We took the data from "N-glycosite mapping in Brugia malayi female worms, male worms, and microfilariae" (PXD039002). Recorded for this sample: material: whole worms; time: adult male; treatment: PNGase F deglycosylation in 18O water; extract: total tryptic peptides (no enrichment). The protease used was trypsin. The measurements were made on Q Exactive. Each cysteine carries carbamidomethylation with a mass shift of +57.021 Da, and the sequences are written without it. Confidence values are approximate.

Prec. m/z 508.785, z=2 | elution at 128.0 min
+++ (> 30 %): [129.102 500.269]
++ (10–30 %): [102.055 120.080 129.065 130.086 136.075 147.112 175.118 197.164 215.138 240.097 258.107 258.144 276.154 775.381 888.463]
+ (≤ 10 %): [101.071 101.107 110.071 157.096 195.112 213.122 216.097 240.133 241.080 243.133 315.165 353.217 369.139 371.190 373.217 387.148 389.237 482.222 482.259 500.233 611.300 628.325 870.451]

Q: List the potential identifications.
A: KLEQEIEK
Match probability: 99%

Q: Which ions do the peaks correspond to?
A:
y1-H2O	129.10
precursor-NH3^2	500.27
y1	147.11
imm E	102.06
y1-NH3	130.09
y7	888.46
y2-H2O	258.14
y6	775.38
y2	276.15
internal EQE-H2O	369.14
internal LEQE	500.23
internal EQE	387.15
imm Q	101.07
internal LEQ	371.19
y3	389.24
b5	628.33
a1	101.11
b5-NH3	611.30
b7	870.45
b4-NH3	482.26
b3-H2O	353.22

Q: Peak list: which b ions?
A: b5 and b7.